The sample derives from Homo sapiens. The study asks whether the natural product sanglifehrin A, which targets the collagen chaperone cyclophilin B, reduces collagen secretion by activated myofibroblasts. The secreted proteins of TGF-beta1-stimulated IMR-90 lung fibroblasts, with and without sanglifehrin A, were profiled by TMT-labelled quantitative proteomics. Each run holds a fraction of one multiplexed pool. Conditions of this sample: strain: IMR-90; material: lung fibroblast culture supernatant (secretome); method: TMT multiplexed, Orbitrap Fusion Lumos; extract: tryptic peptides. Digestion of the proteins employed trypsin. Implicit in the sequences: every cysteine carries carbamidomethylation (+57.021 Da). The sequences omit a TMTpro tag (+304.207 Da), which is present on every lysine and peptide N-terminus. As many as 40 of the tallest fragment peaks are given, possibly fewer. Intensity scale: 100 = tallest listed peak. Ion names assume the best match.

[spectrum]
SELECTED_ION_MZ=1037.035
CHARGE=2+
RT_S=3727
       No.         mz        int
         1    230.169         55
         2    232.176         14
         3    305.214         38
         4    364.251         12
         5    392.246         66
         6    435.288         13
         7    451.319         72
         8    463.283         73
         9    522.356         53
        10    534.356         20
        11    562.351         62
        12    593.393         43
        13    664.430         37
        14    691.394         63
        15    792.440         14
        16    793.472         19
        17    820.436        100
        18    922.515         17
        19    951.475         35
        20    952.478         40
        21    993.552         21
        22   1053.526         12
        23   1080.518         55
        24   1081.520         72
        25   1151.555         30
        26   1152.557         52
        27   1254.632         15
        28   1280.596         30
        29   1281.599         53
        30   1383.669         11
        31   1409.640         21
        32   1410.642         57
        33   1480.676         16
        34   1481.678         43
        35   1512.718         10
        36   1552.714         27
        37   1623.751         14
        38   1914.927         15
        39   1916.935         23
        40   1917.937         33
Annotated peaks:
| m/z | ion |
|---|---|
| 451.319 | y1 +K |
| 522.356 | y2 +A |
| 593.393 | y3 +A |
| 664.430 | y4 +A |
| 793.472 | y5 +E |
| 922.515 | y6 +E |
| 993.552 | y7 +A |
| 392.246 | b1 +S |
| 463.283 | b2 +A |
| 562.351 | b3 +V |
| 691.394 | b4 +E |
| 820.436 | b5 +E |
| 951.475 | b6 +M |
| 1080.518 | b7 +E |
| 1151.555 | b8 +A |
| 1280.596 | b9 +E |
| 1409.640 | b10 +E |
| 1480.676 | b11 +A |
| 364.251 | a1 |
| 435.288 | a2 |
| 534.356 | a3 |
| 792.440 | a5 |
| 305.214 | whole tag |
| 952.478 | b6 M+1 |
| 1081.520 | b7 M+1 |
Putative peptide: SAVEEMEAEEAAAK 0.99
Molecular formula: C75[13C]14H147N17[15N]4O32S; Explained intensity: 70%; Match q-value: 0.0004; Protein match: Dickkopf-related protein 3 (DKK3, Q9UBP4); Protein positions: 67-80; Taxon: Homo sapiens; Neutral mass: 2072.055 Da; Residues whose order the peaks leave open: none